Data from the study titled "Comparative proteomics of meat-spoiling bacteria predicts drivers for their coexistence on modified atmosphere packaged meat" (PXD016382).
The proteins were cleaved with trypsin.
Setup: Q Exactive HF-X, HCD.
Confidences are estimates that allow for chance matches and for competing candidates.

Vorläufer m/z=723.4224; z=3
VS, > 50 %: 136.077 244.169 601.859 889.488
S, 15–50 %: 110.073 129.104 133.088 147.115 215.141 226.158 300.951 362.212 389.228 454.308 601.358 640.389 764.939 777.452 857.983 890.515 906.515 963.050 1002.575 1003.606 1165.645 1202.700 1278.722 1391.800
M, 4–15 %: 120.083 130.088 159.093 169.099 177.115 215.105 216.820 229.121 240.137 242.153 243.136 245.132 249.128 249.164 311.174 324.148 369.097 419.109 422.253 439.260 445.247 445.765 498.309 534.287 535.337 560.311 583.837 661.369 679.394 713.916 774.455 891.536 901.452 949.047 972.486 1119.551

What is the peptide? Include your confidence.
LRLDYLDLYLIHWPLPK (confidence 99%)

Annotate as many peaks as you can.
| m/z | ion |
|---|---|
| 244.169 | y2 |
| 136.077 | immonium Y |
| 889.488 | b7 |
| 1002.575 | b8 |
| 454.308 | y4 |
| 640.389 | y5 |
| 777.452 | y6 |
| 110.073 | immonium H |
| 963.050 | b15(2+) |
| 129.104 | y1-H2O |
| 1391.800 | b11 |
| 389.228 | y6(2+) |
| 764.939 | b12(2+) |
| 857.983 | b13(2+) |
| 1278.722 | b10 |
| 1165.645 | b9 |
| 147.115 | y1 |
| 226.158 | y2-H2O |
| 906.515 | b14(2+) |
| 445.247 | b7(2+) |
| 498.309 | b4 |
| 661.369 | b5 |
| 130.088 | y1-NH3 |
| 159.093 | immonium W |
| 229.121 | int LD |
| 534.287 | int IHWP |
| 774.455 | b6 |
| 324.148 | int HW |

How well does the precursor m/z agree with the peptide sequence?
From the calculated m/z, 723.4137, an error of +12.0 ppm follows.

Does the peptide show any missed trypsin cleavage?
1 missed, following R2.

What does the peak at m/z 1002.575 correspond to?
The peak at m/z 1002.575 is assigned to b8, which represents the first 8 residues (LRLDYLDL), charge 1+.